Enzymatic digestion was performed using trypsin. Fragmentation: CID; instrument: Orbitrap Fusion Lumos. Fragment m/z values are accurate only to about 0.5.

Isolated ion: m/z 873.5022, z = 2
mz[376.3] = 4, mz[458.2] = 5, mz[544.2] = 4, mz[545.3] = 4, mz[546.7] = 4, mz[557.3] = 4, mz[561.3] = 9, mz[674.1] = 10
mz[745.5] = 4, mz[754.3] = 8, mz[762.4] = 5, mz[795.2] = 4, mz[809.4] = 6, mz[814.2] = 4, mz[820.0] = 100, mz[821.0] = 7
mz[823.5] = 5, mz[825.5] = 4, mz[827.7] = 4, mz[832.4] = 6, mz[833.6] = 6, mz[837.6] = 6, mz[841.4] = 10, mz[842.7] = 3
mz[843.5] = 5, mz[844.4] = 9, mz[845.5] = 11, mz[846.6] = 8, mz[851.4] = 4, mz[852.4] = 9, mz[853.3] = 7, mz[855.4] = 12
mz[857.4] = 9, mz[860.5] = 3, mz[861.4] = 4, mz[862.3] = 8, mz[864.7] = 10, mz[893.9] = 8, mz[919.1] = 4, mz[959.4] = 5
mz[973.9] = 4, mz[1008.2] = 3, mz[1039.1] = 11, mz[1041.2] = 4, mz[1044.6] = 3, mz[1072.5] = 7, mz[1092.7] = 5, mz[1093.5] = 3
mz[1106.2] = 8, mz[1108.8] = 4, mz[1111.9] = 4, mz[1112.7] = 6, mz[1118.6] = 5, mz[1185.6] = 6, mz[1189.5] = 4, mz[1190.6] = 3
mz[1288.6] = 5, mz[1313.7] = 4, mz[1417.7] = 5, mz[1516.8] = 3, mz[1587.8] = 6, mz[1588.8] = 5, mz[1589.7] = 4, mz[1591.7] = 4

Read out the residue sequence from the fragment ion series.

Charge 2+ and m/z 873.5022 put the neutral mass of the precursor at 1744.990 Da.

y ladder, read from the C-terminal end, beginning with water plus a proton (19.018):
y1 376.3: +357.3 = K(+229.16)
y ion 561.3: +185.0 = a gap that fits A + N, or G + Q (order open)
y ion 844.4: +283.1 = a gap that fits P + W (order open)
y ion 1118.6: +274.2 = a gap that fits C(+57.02) + N, or H + H (order open)
y ion 1189.5: +70.9 = A
y ion 1288.6: +99.1 = V
y ion 1417.7: +129.1 = E
Between the last y ion and the whole peptide (MH+): 328.3 = V with the terminal +229.16

b-ion ladder, read starting at the N-terminus, from a single proton (1.007):
b2 458.2: +457.2 = a gap that fits D + L/I, or E + V, or M + P, or N + N, after taking off the terminal +229.16 (order open)
b3 557.3: +99.1 = V
b ion 959.4: +402.1 = residues left unassigned
b ion 1072.5: +113.1 = L/I
b ion 1185.6: +113.1 = L/I
b ion 1313.7: +128.1 = a gap that fits Q, or A + G (order open)
What remains between the final b ion and the whole peptide (MH+, less water)? 414.3 = a gap that fits G + K(+229.16) (order open)

From b 959.4, y 844.4 and the neutral mass: 56.8 = G
From b 1313.7, y 376.3 and the neutral mass: 57.0 = G

From these steps alone: (tmt)-VEVA<274.2>GLL<128.1>GK(tmt). Read L as L or I.

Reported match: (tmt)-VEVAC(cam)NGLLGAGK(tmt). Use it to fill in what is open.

- C(cam)N: calculated 274.074, observed 274.2
- GA: calculated 128.059, observed 128.1
Whole peptide: calculated 1744.991 Da, measured 1744.990.

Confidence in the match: 99%
Ions assigned: y1 = 376.3 | y4 = 561.3 | y7 = 844.4 | y9 = 1118.6 | y10 = 1189.5 | y11 = 1288.6 | y12 = 1417.7 | b2 = 458.2 | b3 = 557.3 | b7 = 959.4 | b8 = 1072.5 | b9 = 1185.6 | b11 = 1313.7 | y4-NH3 = 544.2 | prec-H2O^2 = 864.7 | y10 13C = 1190.6